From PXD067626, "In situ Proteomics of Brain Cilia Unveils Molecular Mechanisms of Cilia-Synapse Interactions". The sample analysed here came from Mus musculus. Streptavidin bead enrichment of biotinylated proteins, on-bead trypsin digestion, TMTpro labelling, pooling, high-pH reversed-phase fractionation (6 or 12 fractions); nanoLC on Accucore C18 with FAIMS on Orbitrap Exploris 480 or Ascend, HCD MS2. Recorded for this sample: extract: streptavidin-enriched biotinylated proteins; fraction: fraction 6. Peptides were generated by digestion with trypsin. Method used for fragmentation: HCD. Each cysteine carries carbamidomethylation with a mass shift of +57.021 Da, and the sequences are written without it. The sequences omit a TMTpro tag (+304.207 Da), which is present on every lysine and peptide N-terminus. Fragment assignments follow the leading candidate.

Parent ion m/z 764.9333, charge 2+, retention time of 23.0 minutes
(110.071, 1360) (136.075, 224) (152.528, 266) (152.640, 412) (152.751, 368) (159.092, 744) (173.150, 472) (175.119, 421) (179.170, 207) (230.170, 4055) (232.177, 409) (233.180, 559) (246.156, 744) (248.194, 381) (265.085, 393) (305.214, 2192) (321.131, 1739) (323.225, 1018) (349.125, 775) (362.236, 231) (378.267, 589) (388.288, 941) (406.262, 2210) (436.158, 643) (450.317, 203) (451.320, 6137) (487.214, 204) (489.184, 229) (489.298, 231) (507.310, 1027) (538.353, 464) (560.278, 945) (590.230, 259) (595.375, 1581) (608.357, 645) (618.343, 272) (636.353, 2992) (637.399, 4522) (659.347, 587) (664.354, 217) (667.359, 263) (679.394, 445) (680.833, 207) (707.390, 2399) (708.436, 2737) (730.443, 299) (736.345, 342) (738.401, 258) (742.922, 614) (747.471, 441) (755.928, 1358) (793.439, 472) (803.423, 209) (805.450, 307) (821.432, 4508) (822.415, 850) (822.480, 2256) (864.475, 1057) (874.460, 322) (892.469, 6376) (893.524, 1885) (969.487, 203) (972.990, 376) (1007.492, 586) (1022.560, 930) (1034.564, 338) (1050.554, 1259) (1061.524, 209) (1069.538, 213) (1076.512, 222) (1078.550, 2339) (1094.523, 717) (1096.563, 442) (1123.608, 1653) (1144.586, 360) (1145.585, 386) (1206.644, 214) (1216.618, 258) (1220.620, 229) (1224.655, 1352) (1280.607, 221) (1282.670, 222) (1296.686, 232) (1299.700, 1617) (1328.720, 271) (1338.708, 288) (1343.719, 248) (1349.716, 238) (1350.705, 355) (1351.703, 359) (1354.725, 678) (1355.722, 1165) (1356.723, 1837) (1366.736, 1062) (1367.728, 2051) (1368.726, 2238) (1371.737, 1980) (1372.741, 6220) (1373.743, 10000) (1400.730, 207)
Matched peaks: 159.092 -> Imm-W; 305.214 -> whole tag; 378.267 -> a_1; 406.262 -> b_1; 451.320 -> y_1; 489.298 -> b_2-18; 507.310 -> b_2; 608.357 -> a_3; 618.343 -> b_3-18; 636.353 -> b_3; 637.399 -> y_2; 679.394 -> a_4; 707.390 -> b_4; 708.436 -> y_3; 755.928 -> parent-18^2; 793.439 -> a_5; 803.423 -> b_5-18; 805.450 -> y_4-17; 821.432 -> b_5; 822.480 -> y_4; 864.475 -> a_6; 874.460 -> b_6-18; 892.469 -> b_6; 893.524 -> y_5; 1022.560 -> y_6; 1050.554 -> a_7; 1061.524 -> b_7-17; 1078.550 -> b_7; 1123.608 -> y_7
Match: TTEANAWK (prob. 0.99)
Molecular formula: C56[13C]14H111N13[15N]4O20; Calculated monoisotopic mass: 1527.8542 Da; Error: -1.4 ppm; Backbone bonds with an ion: 7 of 7; Protein match: Streptavidin (P22629); Taxon: Streptomyces avidinii; Observed mass: 1527.852 Da